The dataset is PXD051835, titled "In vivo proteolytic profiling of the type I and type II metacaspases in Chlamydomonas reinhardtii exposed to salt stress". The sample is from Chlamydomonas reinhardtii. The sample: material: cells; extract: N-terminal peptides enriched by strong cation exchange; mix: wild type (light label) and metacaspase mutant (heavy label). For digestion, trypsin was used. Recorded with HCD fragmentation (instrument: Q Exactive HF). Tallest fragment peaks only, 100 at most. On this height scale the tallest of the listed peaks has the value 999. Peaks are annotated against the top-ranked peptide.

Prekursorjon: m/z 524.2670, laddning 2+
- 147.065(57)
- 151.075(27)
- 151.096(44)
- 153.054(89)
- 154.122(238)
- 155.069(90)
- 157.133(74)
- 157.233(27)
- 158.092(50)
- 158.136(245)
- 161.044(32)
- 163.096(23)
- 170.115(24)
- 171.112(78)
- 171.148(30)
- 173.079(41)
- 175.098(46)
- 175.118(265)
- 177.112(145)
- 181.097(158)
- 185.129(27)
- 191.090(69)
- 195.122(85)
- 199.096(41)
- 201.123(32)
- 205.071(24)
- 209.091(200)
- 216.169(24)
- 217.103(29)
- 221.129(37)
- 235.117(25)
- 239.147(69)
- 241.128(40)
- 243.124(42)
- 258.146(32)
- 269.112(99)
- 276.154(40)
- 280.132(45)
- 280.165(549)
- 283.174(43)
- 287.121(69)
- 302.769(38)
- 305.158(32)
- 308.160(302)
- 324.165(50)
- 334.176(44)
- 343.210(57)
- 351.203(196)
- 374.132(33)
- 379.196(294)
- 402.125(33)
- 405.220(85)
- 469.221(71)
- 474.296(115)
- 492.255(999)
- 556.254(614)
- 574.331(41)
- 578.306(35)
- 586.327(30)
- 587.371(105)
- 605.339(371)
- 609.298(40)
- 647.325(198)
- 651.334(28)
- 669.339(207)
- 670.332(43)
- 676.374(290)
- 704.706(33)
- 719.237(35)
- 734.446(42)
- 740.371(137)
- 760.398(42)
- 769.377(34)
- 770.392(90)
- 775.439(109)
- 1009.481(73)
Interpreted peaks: 158.09 (y1-NH3), 175.12 (y1), 181.10 (a2), 209.09 (b2), 280.17 (a3), 308.16 (b3), 351.20 (a4), 379.20 (b4), 405.22 (y3-CH4SO), 469.22 (y3), 492.26 (y4-CH4SO), 556.25 (y4), 605.34 (y5-CH4SO), 651.33 (y5-H2O), 669.34 (y5), 676.37 (y6-CH4SO), 740.37 (y6), 775.44 (y7-CH4SO)
First choice: (pyro)-QPVAISFM(ox)R
Confidence: very high
Next best: none
Modifications: cyclisation to pyroglutamate on the N-terminus and oxidation on M8
Elemental formula: C47H74N12O13S
Matched intensity: 59%
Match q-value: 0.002
Organism: Chlamydomonas reinhardtii
Precursor neutral mass: 1046.519 Da
Stretches of unproven order: Q1-P2, F7-M8